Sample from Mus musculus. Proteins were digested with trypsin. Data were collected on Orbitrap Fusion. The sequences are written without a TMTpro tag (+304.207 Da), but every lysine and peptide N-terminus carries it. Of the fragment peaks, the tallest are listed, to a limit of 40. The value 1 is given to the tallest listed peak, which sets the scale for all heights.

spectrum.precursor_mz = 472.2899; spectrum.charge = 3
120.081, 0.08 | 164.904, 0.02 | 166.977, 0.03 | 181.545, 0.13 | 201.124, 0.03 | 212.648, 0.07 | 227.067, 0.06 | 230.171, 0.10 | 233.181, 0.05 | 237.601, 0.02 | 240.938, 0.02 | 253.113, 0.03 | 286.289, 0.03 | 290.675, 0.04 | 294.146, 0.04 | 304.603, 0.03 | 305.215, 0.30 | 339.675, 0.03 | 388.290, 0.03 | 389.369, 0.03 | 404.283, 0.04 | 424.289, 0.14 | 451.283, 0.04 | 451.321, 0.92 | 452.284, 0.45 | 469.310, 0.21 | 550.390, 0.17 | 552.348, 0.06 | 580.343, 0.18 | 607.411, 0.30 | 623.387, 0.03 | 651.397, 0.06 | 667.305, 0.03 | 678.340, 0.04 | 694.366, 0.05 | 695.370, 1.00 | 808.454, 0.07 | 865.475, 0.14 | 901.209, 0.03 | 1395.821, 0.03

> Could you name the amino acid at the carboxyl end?
K = lysine.

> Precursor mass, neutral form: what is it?
It comes to 1413.848 Da, via (m/z − 1.00728) × 3.

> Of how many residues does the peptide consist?
7 residues.

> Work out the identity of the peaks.
F immonium (120.081), whole tag (305.215), a1 (424.289), y1 (451.321), b1 (452.284), y2 (550.390), a2 (552.348), b2 (580.343), y3 (607.411), b3-NH3 (678.340), b3 (695.370), b4 (808.454), b5 (865.475)

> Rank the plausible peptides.
FQDLGVK, probability 99%

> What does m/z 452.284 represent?
Ion: b1. m/z: 452.284. Corresponds to the first residue (F), charge 1+.

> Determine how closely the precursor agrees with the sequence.
The error is +0.1 ppm relative to the theoretical m/z of 472.2898.